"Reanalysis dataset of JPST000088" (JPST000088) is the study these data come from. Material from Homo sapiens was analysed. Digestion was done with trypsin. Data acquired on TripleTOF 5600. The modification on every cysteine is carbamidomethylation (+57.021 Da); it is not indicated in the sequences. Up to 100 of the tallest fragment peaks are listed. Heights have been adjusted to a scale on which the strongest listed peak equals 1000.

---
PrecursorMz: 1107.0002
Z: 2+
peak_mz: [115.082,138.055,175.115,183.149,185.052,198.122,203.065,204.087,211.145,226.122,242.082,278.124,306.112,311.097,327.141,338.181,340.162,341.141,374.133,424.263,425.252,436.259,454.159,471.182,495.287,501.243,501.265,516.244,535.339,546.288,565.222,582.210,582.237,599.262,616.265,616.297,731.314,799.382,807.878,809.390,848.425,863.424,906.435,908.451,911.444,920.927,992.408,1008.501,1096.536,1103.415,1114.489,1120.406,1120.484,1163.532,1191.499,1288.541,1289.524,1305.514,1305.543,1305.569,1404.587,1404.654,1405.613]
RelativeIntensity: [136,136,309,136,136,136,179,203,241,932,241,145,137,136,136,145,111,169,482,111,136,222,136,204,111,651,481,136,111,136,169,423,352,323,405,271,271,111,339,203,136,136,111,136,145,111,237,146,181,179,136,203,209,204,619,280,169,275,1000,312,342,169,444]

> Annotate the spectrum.
338.181 is y2 +YR, 501.243 is y3 +Y, 616.265 is y4 +D, 1305.514 is y10, 1404.587 is y11 +V, 807.878 is y13^2+ +PL, 203.065 is b2 +DS, 374.133 is b4 +GN, 471.182 is b5 +P, 809.390 is b8 +QPL, 908.451 is b9 +V, 1103.415 is y8-NH3, 185.052 is b2-H2O, 454.159 is b5-NH3, 582.210 is b6-NH3, 340.162 is internal NPQ

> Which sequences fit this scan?
DSGNPQPLVNAQCTDDYYR, firm, 99%

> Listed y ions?
y2, y3, y4, y10, y11 and y13.